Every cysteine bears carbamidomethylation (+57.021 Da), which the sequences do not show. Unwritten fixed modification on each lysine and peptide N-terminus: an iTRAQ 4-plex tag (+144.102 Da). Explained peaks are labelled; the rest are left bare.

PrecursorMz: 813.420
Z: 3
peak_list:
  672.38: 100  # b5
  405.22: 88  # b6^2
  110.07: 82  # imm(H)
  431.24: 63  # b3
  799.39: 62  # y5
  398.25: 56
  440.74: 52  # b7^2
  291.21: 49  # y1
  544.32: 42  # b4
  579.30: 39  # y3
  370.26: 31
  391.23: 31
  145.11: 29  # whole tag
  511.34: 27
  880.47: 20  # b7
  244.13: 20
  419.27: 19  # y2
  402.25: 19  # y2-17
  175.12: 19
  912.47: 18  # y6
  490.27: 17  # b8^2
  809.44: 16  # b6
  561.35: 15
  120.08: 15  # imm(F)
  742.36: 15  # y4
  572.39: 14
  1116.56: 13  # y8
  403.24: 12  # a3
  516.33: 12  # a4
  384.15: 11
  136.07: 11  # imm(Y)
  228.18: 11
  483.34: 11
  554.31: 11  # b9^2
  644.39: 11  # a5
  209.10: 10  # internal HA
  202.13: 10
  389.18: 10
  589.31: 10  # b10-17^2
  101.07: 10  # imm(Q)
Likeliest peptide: SAQLQHAVQSQGFIGYCQK (prob. 0.99)
Chemical formula: C101[13C]6H168N30[15N]2O31S | Intensity explained: 76% | Cleavages seen: 14 of 18 | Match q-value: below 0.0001 | Protein match: Protein transport protein Sec31A (Sec31a, Q3UPL0) | Residues: 441-459 | Residues the ladder does not order: S1-Q3, S10-Q11, G12-F13

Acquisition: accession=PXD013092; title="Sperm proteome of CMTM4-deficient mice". Biological source: Mus musculus. Experimental condition: material: sperm; itraq mix: Cmtm4 knockout and wild type. The peptides result from digestion with trypsin. The data come from Q Exactive.